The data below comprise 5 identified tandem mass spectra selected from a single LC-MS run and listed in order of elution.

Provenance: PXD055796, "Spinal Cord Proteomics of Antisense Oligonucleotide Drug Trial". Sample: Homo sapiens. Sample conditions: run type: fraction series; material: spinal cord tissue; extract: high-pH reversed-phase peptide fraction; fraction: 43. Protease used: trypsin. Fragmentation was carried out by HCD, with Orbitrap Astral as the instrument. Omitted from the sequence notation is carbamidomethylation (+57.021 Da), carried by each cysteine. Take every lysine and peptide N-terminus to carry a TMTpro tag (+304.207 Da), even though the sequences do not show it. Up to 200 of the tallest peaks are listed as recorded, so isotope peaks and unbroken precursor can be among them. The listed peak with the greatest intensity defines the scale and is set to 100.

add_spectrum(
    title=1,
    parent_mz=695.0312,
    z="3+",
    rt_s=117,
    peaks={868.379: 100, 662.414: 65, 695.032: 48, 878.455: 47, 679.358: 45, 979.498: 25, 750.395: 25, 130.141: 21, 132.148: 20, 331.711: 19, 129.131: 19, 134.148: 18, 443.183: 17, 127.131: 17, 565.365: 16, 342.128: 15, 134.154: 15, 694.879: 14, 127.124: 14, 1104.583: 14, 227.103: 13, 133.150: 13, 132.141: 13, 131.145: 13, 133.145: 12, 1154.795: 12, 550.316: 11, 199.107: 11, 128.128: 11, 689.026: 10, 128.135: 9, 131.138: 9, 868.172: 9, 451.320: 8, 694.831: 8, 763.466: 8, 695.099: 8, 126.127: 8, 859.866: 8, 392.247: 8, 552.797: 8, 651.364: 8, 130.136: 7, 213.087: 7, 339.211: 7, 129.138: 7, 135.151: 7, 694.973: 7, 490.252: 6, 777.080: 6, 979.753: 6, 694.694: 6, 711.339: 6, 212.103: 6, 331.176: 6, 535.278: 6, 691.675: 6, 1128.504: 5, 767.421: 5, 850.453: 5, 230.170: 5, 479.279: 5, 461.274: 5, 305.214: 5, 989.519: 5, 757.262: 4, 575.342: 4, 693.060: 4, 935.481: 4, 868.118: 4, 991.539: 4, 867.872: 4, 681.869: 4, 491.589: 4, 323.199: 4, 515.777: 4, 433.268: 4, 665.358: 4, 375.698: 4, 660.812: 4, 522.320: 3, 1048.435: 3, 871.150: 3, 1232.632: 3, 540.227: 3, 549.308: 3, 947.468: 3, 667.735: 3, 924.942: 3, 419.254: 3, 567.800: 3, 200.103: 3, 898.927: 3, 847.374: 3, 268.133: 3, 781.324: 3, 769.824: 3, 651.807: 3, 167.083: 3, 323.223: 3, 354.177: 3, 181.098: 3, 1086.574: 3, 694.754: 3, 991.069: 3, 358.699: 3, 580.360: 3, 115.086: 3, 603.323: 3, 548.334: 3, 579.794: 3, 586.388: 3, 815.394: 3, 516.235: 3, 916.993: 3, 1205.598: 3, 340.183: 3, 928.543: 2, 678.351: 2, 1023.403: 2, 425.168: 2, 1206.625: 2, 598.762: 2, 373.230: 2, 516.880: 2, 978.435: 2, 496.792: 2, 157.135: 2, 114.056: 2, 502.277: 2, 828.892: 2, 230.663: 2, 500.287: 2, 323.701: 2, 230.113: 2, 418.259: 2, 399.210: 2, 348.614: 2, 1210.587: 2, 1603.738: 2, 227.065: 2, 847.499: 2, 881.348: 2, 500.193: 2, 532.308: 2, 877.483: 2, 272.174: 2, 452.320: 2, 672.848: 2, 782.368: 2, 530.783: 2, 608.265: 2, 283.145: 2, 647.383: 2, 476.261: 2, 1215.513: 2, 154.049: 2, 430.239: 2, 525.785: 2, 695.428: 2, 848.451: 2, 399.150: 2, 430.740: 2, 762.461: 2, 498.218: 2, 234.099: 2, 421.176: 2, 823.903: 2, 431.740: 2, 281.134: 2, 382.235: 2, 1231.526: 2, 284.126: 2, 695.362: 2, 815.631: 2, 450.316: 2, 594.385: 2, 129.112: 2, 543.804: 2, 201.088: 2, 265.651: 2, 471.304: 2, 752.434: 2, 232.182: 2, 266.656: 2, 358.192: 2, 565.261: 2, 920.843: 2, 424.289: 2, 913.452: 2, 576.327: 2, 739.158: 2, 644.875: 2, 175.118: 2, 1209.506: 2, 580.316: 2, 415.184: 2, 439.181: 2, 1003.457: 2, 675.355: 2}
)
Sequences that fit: {"SSAEAQTPEDTPNK": "confident, 99%"}
Assignments: 126.127 tag reporter, 127.124 tag reporter, 127.131 tag reporter, 128.128 tag reporter, 128.135 tag reporter, 129.131 tag reporter, 129.138 tag reporter, 130.136 tag reporter, 130.141 tag reporter, 131.138 tag reporter, 131.145 tag reporter, 132.141 tag reporter, 132.148 tag reporter, 133.145 tag reporter, 133.150 tag reporter, 134.148 tag reporter, 134.154 tag reporter, 135.151 tag reporter, 181.098 TP-H2O internal, 199.107 TP internal, 200.103 AQ internal, 201.088 AE internal, 212.103 PN internal, 227.103 PE internal, 230.113 QT internal, 305.214 cleaved tag, 323.199 y3-NH3 2+, 323.701 y3-NH3 2+ 13C, 331.711 y3 2+, 342.128 PED internal, 373.230 y4-H2O 2+, 382.235 y4 2+, 392.247 b1, 451.320 y1, 452.320 y1 13C, 479.279 b2, 522.320 a3, 532.308 b3-H2O, 540.227 PEDTP internal, 548.334 y2-NH3, 550.316 b3, 552.797 y7 2+, 565.365 y2, 603.323 y8 2+, 651.364 a4, 662.414 y3, 679.358 b4, 689.026 parent-H2O 3+, 695.032 parent 3+, 695.362 parent 3+ 13C, 750.395 b5, 763.466 y4, 850.453 a6, 878.455 b6, 979.498 b7, 989.519 y6-H2O, 1086.574 y7-H2O, 1104.583 y7, 1205.598 b9

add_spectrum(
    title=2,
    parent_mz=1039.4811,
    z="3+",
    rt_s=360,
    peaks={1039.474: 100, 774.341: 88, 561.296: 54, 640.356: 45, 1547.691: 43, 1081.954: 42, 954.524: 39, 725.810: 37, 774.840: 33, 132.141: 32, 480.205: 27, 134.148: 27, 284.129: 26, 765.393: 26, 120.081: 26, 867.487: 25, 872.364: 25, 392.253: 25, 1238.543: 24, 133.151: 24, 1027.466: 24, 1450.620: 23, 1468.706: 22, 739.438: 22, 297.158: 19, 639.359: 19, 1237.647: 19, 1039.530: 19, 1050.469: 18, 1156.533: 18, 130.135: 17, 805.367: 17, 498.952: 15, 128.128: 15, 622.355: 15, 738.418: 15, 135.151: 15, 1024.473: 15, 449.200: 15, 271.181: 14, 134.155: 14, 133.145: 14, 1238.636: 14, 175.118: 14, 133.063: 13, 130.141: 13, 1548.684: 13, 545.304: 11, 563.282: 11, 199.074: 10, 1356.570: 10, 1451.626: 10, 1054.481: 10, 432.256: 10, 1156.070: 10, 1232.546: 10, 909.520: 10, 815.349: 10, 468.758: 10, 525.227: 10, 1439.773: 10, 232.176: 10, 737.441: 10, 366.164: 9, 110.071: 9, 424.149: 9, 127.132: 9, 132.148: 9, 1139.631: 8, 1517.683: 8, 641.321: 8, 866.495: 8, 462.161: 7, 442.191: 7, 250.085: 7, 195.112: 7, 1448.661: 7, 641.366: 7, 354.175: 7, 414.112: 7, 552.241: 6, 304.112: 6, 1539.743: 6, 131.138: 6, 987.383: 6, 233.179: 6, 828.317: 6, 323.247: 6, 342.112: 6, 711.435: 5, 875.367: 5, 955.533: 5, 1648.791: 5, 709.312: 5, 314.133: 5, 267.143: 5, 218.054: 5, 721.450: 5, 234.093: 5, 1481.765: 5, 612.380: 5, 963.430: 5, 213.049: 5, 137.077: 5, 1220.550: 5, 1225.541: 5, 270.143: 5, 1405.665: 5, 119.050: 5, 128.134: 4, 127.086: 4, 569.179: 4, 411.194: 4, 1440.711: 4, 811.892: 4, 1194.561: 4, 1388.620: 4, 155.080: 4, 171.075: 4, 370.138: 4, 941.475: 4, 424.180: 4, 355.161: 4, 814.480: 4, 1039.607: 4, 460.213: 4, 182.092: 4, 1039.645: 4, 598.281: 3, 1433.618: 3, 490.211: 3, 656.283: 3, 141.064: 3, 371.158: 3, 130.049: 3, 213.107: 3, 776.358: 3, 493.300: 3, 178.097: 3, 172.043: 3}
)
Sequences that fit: {"STFVQSPADACTPPDTSSASEDEGSLR": "confident, 99%"}
Assignments: 120.081 imm F, 127.132 tag reporter, 128.128 tag reporter, 128.134 tag reporter, 130.135 tag reporter, 130.141 tag reporter, 131.138 tag reporter, 132.141 tag reporter, 132.148 tag reporter, 133.145 tag reporter, 133.151 tag reporter, 134.148 tag reporter, 134.155 tag reporter, 135.151 tag reporter, 175.118 y1, 195.112 PP internal, 271.181 y2-NH3, 304.112 DTS internal, 314.133 PDT internal, 355.161 PADA internal, 371.158 SPAD internal, 392.253 b1, 432.256 y4, 493.300 b2, 561.296 y5, 622.355 b3-H2O, 640.356 b3, 641.366 b3 13C, 711.435 a4, 725.810 y14 2+, 739.438 b4, 774.341 y15 2+, 774.840 y15 2+ 13C, 805.367 y7, 867.487 b5, 875.367 y8-NH3, 954.524 b6, 955.533 b6 13C, 963.430 y9, 1039.474 parent 3+, 1050.469 y10, 1081.954 y21 2+, 1220.550 y12-H2O, 1237.647 b9, 1238.543 y12, 1433.618 y14-NH3, 1440.711 a11, 1450.620 y14, 1451.626 y14 13C, 1468.706 b11, 1547.691 y15, 1548.684 y15 13C, 1648.791 b13-H2O

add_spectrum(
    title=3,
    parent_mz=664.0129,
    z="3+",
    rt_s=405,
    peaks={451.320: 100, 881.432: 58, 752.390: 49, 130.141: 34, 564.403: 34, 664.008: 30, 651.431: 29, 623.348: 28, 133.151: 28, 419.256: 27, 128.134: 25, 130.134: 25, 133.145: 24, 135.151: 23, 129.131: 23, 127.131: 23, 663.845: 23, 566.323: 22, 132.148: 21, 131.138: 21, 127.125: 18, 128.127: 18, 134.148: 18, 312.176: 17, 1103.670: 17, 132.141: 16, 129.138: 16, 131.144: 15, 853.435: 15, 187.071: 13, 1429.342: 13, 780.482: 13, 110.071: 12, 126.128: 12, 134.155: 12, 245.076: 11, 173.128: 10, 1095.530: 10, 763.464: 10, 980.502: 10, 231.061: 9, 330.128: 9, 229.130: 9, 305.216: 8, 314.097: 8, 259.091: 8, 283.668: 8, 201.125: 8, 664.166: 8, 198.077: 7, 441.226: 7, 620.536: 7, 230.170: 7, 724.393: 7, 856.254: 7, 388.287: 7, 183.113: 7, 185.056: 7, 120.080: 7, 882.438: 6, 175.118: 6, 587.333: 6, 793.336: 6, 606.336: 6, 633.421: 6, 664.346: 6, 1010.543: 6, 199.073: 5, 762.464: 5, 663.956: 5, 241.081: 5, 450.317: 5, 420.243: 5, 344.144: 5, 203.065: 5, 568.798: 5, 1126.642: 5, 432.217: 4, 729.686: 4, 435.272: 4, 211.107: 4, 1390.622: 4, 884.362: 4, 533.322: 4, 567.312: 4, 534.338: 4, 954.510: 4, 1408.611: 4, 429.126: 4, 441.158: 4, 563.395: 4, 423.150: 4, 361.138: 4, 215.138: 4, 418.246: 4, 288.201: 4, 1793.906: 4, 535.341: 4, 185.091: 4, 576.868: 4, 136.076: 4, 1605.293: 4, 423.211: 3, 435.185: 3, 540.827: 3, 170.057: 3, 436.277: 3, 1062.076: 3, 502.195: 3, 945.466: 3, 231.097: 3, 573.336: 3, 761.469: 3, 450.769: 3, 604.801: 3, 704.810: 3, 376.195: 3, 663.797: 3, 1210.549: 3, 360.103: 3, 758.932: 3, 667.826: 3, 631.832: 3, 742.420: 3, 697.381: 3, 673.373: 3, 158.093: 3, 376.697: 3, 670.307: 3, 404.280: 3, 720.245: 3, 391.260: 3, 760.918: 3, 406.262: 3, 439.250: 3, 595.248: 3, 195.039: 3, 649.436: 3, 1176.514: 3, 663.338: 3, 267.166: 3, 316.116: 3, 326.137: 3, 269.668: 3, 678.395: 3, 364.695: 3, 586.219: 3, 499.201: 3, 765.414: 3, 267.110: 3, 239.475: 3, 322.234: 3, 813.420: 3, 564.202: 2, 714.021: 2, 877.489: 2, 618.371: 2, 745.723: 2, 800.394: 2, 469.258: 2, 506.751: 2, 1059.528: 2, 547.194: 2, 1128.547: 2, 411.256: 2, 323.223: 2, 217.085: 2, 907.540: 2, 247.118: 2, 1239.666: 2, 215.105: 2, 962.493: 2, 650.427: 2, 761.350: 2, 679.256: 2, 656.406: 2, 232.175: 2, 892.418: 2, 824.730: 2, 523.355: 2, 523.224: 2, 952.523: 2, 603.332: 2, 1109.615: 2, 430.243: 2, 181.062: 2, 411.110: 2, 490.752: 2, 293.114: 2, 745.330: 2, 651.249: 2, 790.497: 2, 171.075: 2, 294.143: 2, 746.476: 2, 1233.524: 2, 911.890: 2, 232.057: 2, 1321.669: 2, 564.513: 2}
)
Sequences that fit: {"NFGEEVDDESLK": "confident, 99%"}
Assignments: 120.080 imm F, 126.128 tag reporter, 127.125 tag reporter, 127.131 tag reporter, 128.127 tag reporter, 128.134 tag reporter, 129.131 tag reporter, 129.138 tag reporter, 130.134 tag reporter, 130.141 tag reporter, 131.138 tag reporter, 131.144 tag reporter, 132.141 tag reporter, 132.148 tag reporter, 133.145 tag reporter, 133.151 tag reporter, 134.148 tag reporter, 134.155 tag reporter, 135.151 tag reporter, 173.128 SL-CO internal, 183.113 SL-H2O internal, 187.071 GE internal, 201.125 SL internal, 203.065 DD-CO internal, 231.061 DD internal, 231.097 EE-CO internal, 241.081 EE-H2O internal, 245.076 DE internal, 259.091 EE internal, 305.216 cleaved tag, 316.116 GEE internal, 326.137 EVD-H2O internal, 330.128 VDD internal, 344.144 EVD internal, 360.103 DDE internal, 391.260 a1, 419.256 b1, 439.250 y5-H2O 2+, 451.320 y1, 564.403 y2, 566.323 b2, 623.348 b3, 633.421 y3-H2O, 651.431 y3, 724.393 a4, 752.390 b4, 762.464 y4-H2O, 763.464 y4-NH3, 780.482 y4, 853.435 a5, 877.489 y5-H2O, 881.432 b5, 882.438 b5 13C, 962.493 b6-H2O, 980.502 b6, 1010.543 y6, 1095.530 b7, 1109.615 y7, 1210.549 b8, 1408.611 b10-H2O

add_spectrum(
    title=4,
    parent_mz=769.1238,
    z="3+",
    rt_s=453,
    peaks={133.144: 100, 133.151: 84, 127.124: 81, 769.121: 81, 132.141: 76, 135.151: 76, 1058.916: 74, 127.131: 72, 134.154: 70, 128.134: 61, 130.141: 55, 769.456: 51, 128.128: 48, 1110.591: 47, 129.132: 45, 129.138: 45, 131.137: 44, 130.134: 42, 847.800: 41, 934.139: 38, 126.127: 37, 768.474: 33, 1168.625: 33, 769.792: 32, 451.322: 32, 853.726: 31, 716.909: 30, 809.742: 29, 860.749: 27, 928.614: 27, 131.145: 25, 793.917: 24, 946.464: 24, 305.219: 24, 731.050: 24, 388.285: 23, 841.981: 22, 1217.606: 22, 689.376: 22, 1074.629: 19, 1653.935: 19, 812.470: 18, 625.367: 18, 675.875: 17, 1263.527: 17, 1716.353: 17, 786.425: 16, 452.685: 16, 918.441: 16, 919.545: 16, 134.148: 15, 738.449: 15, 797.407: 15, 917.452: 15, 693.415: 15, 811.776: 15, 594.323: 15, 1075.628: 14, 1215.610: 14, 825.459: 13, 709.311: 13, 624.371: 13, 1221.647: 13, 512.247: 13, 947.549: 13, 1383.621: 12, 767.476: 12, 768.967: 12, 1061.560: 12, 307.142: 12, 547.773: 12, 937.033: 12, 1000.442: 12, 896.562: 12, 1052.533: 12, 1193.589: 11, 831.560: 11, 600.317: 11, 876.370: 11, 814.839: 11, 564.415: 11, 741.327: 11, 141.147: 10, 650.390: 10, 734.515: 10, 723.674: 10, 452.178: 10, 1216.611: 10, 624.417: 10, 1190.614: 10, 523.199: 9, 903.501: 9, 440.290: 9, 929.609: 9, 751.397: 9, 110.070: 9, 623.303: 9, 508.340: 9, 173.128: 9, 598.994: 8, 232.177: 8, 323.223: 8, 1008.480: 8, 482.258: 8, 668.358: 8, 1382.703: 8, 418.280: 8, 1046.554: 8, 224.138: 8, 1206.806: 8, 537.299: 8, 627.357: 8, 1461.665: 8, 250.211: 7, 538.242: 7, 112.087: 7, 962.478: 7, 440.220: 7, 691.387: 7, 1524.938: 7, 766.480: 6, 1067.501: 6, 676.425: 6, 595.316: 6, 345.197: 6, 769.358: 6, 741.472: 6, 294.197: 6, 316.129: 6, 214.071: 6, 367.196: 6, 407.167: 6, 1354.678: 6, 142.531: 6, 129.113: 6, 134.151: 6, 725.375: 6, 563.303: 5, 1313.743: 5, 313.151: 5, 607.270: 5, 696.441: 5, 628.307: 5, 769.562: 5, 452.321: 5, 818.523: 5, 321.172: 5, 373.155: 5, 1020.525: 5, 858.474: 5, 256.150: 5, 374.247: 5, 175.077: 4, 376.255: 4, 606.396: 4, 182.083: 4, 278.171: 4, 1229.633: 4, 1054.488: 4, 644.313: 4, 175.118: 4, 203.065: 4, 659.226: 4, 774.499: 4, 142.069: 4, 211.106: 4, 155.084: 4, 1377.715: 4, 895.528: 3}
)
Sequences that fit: {"YCGPYKPPGILK": "fairly confident, 90%"}
Assignments: 126.127 tag reporter, 127.124 tag reporter, 127.131 tag reporter, 128.128 tag reporter, 128.134 tag reporter, 129.132 tag reporter, 129.138 tag reporter, 130.134 tag reporter, 130.141 tag reporter, 131.137 tag reporter, 131.145 tag reporter, 132.141 tag reporter, 133.144 tag reporter, 133.151 tag reporter, 134.148 tag reporter, 134.151 tag reporter, 134.154 tag reporter, 135.151 tag reporter, 440.290 a1, 451.322 y1, 452.321 y1 13C, 564.415 y2, 600.317 a2, 628.307 b2, 689.376 b6 2+, 734.515 y4, 769.121 parent 3+, 769.456 parent 3+ 13C, 769.792 parent 3+ 13C2, 786.425 b8 2+, 831.560 y5, 919.545 y11 2+, 928.614 y6

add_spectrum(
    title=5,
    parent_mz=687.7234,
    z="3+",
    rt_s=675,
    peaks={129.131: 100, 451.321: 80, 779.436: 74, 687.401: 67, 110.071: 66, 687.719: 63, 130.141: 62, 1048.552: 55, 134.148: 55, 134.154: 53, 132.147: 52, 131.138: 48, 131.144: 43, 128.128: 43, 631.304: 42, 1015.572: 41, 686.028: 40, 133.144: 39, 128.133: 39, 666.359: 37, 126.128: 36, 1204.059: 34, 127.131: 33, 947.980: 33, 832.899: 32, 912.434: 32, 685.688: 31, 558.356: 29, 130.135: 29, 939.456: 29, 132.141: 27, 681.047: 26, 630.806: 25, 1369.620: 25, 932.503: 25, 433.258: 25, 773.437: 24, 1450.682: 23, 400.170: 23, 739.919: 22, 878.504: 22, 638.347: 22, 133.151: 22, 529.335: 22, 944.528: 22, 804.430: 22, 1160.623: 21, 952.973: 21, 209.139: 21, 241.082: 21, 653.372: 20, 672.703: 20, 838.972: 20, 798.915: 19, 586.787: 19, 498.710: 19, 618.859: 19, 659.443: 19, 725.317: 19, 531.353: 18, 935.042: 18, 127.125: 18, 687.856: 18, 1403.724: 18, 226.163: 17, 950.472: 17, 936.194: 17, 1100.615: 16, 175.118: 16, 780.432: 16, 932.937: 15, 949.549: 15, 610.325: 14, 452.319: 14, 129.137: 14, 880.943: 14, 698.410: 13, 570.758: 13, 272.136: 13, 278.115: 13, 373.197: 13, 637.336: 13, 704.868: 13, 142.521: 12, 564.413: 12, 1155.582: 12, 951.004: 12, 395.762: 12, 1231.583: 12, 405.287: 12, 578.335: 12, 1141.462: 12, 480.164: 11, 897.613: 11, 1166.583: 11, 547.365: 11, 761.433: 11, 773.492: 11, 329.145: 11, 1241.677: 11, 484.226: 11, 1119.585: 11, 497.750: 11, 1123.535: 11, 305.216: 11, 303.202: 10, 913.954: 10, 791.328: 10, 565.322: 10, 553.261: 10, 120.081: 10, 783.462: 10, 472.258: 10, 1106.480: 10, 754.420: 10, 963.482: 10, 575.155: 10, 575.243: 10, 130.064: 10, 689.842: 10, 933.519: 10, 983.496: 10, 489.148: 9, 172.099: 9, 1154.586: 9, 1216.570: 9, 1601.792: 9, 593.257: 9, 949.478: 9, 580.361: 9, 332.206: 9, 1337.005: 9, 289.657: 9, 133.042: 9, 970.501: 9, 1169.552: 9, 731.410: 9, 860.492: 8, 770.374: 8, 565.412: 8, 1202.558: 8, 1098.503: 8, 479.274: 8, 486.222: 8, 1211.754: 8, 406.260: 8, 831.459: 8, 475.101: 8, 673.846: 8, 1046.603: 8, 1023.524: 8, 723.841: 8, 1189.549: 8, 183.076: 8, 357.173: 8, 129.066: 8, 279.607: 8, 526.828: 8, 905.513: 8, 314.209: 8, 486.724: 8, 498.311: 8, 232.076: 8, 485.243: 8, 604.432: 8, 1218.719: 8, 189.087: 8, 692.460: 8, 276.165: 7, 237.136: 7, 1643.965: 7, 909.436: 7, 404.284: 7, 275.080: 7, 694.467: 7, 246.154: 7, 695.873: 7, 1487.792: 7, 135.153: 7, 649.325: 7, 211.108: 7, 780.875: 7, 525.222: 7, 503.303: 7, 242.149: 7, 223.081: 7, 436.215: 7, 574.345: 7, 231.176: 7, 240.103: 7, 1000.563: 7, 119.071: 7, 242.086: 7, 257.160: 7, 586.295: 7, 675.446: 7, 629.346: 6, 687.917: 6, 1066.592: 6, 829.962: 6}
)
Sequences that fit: {"QLLNCLHVITLYNR": "confident, 99%"}
Assignments: 110.071 imm H, 126.128 tag reporter, 127.125 tag reporter, 127.131 tag reporter, 128.128 tag reporter, 128.133 tag reporter, 129.131 tag reporter, 129.137 tag reporter, 130.135 tag reporter, 130.141 tag reporter, 131.138 tag reporter, 131.144 tag reporter, 132.141 tag reporter, 132.147 tag reporter, 133.042 imm C(cam), 133.144 tag reporter, 133.151 tag reporter, 134.148 tag reporter, 134.154 tag reporter, 135.153 tag reporter, 175.118 y1, 272.136 y2-NH3, 305.216 cleaved tag, 529.335 b2-NH3, 649.325 y5-NH3, 659.443 b3, 666.359 y5, 698.410 b9 2+, 739.919 b10-H2O 2+, 761.433 y6-H2O, 773.492 b4, 779.436 y6, 860.492 y7-H2O, 878.504 y7, 933.519 b5, 1015.572 y8, 1046.603 b6